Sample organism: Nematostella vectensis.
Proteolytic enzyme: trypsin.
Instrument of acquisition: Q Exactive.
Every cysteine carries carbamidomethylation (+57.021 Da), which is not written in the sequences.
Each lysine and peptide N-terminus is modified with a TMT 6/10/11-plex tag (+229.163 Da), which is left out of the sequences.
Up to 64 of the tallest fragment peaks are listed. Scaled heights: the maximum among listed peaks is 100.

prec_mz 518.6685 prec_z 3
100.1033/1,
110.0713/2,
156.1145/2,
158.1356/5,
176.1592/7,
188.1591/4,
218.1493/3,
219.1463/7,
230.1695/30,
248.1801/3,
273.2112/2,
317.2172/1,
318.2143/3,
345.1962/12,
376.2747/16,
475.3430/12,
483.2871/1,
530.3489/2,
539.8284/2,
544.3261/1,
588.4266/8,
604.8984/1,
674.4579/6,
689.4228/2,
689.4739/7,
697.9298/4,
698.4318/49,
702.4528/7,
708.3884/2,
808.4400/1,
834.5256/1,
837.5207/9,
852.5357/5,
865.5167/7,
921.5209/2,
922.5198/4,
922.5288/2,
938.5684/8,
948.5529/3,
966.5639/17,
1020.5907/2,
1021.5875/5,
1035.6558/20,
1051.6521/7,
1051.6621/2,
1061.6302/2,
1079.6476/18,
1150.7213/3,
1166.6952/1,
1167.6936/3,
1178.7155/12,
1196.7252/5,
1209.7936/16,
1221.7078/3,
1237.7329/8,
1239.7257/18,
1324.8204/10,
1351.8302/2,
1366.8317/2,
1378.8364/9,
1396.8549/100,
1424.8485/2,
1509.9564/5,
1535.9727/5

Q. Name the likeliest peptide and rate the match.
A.
  DKYTLVK, 0.99

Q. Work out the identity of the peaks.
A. 230.1695: whole tag; 345.1962: b1; 376.2747: y1; 475.3430: y2; 588.4266: y3; 674.4579: a2; 689.4739: y4; 702.4528: b2; 834.5256: y5-H2O; 837.5207: a3; 852.5357: y5; 865.5167: b3; 938.5684: a4; 948.5529: b4-H2O; 966.5639: b4; 1051.6521: a5; 1061.6302: b5-H2O; 1079.6476: b5; 1150.7213: a6; 1178.7155: b6; 1209.7936: y6

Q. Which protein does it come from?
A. Cation-transporting P-type ATPase N-terminal domain-containing protein (NEMVEDRAFT_v1g166011, A7S3I0), residues 746 to 752 (shared; other genes: 1).